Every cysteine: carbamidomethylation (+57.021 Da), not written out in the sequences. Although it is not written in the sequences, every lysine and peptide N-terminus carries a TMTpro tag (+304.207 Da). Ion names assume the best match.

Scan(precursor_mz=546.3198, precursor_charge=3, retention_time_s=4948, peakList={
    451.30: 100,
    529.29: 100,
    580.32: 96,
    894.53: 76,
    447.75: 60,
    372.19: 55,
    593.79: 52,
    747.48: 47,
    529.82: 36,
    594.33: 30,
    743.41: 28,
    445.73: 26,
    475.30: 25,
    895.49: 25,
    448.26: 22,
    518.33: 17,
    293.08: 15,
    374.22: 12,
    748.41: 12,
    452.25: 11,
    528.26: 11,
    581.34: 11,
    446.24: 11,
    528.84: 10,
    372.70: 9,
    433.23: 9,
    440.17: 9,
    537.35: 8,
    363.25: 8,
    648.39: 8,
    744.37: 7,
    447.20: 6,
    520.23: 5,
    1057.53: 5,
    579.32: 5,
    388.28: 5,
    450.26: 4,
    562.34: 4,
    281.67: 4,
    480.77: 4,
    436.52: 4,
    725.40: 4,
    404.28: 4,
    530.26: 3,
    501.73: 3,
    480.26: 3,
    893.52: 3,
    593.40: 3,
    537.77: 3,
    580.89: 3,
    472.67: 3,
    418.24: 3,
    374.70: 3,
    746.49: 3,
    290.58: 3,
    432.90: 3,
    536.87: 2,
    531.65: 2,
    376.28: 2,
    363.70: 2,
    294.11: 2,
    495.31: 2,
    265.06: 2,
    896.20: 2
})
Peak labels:
451.30,y1
580.32,y2
743.41,y3
372.19,y3++
445.73,y4++
495.31,y5++
418.24,b1
648.39,b3
747.48,b4
374.22,b4++
894.53,b5
447.75,b5++
1057.53,b6
529.29,b6++
593.79,b7++
433.23,y1-H2O
562.34,y2-H2O
725.40,y3-H2O
452.25,y1 isotope
744.37,y3 isotope
748.41,b4 isotope
895.49,b5 isotope
Leading candidate: LTEVFYEK
Est. probability: 99%
Other candidates: nothing close
Chemical formula: C65[13C]14H123N11[15N]4O21; Calculated monoisotopic mass: 1635.9369 Da; Intensity explained: 70%; Cleavages seen: 6 of 7; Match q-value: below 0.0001; Residues the ladder does not order: T2-E3

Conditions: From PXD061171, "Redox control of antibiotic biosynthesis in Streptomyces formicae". Origin (species): Streptomyces formicae. Sample details: material: whole-cell biomass; medium: SFM agar; time: 5 days growth. The proteins were cleaved with trypsin. Measured on Orbitrap Eclipse (CID). MS2 resolution: low (0.5 m/z tolerance).